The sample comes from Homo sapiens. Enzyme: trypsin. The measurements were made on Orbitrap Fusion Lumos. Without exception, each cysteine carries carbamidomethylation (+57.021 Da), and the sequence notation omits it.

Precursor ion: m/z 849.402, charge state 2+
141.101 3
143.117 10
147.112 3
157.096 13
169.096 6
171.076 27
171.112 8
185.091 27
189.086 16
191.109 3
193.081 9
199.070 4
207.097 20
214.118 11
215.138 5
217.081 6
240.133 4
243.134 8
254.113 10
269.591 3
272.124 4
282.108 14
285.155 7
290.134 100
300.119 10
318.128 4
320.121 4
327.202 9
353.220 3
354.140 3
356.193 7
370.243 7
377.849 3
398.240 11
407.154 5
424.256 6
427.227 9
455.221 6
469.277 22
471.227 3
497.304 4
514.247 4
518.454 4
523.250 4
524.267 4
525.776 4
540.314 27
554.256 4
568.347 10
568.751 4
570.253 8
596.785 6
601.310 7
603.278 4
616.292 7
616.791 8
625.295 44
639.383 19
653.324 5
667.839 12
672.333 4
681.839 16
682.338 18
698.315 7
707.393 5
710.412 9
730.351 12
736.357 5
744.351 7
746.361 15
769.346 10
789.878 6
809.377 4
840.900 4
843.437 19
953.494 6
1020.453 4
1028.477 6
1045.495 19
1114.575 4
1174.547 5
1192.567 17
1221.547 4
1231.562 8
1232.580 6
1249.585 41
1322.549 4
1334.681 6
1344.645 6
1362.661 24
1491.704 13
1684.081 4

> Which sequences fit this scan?
KTFSHELSDFGLEST (confidence 99%)

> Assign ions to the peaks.
189.086: y2-H2O, 207.097: y2, 318.128: y3-H2O, 354.140: internal-SHE, 407.154: internal-SDFG, 514.247: b9-H2O++, 523.250: b9++, 596.785: b10++, 601.310: b5, 616.292: b11-H2O++, 616.791: b11-H2O++ isotope, 625.295: b11++, 681.839: b12++, 682.338: b12++ isotope, 730.351: b6, 746.361: b13++, 789.878: b14++, 840.900: p-NH3++, 843.437: b7, 1028.477: b9-NH3, 1045.495: b9, 1174.547: b10-H2O, 1192.567: b10, 1249.585: b11, 1334.681: a12, 1362.661: b12, 1491.704: b13

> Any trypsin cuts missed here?
The chain stayed uncut after K1, which makes 1.